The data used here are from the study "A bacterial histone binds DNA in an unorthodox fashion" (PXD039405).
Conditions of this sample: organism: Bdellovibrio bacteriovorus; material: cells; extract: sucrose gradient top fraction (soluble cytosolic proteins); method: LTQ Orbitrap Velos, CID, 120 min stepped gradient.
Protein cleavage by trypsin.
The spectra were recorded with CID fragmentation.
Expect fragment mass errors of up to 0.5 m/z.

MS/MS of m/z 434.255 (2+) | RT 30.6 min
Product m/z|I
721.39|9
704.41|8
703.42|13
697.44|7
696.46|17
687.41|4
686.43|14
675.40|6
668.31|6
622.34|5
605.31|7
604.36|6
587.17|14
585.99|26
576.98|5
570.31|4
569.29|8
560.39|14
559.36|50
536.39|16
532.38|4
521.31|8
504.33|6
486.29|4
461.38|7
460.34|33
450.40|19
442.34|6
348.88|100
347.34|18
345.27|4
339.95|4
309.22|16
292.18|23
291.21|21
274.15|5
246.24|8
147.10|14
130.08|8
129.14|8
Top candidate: GNHVLTVK
Reliability: 99%
Formula: C38H66N12O11; Theoretical neutral mass: 866.4974 Da; Explained intensity: 73%; Bond coverage: 6 of 7; Protein's organism: Bdellovibrio bacteriovorus; Stretches of unproven order: G1-N2
Peak annotations: 129.14 y1-H2O, 130.08 y1-NH3, 147.10 y1, 246.24 y2, 291.21 b3-H2O, 292.18 b3-NH3, 309.22 b3, 347.34 y3, 348.88 y6(2+), 442.34 y4-H2O, 460.34 y4, 461.38 y4 M+1, 504.33 b5-NH3, 521.31 b5, 559.36 y5, 560.39 y5 M+1, 604.36 b6-H2O, 605.31 b6-NH3, 622.34 b6, 696.46 y6, 697.44 y6 M+1, 703.42 b7-H2O, 721.39 b7